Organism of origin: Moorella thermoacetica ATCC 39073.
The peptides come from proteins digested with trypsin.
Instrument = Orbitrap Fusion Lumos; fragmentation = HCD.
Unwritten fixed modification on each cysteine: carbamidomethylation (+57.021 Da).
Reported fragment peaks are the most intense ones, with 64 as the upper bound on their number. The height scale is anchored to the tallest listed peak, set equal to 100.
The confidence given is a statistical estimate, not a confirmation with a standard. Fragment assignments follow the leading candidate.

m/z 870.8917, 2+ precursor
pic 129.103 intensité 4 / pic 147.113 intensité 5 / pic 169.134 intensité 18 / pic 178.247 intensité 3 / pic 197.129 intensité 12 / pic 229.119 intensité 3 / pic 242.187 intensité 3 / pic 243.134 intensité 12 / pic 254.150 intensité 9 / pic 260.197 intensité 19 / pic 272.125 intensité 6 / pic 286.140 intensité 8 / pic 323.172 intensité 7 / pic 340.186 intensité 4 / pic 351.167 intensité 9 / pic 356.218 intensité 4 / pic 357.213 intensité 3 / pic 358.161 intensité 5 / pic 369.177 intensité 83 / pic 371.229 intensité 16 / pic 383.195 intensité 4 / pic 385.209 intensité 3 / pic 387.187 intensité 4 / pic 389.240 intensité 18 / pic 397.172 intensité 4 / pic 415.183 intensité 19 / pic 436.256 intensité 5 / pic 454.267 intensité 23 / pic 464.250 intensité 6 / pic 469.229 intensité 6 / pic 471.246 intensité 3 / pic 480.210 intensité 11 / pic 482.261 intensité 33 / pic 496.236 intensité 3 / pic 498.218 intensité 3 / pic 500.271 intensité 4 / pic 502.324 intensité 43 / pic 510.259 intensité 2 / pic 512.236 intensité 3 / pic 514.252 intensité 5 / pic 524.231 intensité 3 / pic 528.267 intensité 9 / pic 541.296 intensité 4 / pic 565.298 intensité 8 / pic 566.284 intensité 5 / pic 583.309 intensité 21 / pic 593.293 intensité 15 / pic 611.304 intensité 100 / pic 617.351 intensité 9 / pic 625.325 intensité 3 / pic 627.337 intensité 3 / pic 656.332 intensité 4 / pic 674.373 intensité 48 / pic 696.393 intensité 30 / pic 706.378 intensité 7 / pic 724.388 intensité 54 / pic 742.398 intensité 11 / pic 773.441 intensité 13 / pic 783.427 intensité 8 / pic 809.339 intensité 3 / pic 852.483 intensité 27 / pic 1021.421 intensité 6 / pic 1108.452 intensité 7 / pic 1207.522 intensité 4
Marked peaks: 1108.452 y9 | 1021.421 y8 | 1207.522 y10 | 809.339 y6
First choice: EAVYAVSPDNCLSCR, 0.70
Measured neutral mass: 1739.769 Da